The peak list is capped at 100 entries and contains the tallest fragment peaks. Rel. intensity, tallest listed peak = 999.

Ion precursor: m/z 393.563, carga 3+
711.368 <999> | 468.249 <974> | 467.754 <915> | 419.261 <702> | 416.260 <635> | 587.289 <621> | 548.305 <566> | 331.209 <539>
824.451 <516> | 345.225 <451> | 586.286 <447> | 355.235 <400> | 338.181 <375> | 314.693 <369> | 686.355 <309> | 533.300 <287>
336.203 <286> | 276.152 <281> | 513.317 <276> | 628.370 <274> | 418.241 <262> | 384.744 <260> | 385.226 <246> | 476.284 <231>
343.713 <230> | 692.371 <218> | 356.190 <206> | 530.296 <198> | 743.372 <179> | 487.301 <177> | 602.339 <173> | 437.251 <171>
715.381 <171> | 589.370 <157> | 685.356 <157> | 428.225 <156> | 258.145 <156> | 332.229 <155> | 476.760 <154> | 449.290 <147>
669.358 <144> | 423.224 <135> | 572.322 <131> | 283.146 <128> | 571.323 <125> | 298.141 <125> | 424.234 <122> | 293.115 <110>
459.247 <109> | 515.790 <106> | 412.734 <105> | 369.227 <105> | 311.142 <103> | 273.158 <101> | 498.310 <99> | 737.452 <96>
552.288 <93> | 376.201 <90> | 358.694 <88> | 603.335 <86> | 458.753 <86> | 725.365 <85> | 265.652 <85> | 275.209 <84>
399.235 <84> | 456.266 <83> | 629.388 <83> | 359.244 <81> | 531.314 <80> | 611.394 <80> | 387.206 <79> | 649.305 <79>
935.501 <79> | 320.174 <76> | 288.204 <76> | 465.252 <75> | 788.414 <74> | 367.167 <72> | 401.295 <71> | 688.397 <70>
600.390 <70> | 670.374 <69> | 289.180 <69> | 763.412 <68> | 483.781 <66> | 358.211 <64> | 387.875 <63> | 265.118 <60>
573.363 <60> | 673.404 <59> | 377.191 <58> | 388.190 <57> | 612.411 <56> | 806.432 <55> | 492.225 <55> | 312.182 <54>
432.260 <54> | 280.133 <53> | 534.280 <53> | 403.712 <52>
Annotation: y5-H2O²⁺ 265.652 | internal-SGK 273.158 | y2 275.209 | y3 332.229 | b3 355.235 | y6²⁺ 356.190 | y7²⁺ 412.734 | y4 419.261 | y8-H2O²⁺ 467.754 | y8-NH3²⁺ 468.249 | y8²⁺ 476.760 | y5-H2O 530.296 | y9²⁺ 533.300 | y5 548.305 | y6 711.368 | y7 824.451
Putative IDs:
- LLQIYESGKK	confident, 99%
Modified residues: none | Formula: C54H91N13O16 | Intensity explained: 34% | Backbone bonds with an ion: 8 of 9 | Organism: Myxococcus xanthus | Neutral mass: 1177.667 Da

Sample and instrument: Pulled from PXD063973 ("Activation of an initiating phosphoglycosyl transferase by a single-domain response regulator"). This sample is of Myxococcus xanthus DK 1622 origin. Sample conditions: strain: DK1622 background; material: cells. Proteins were subjected to digestion with trypsin. The mass spectrometer used was Orbitrap Exploris 480, with HCD as the fragmentation method.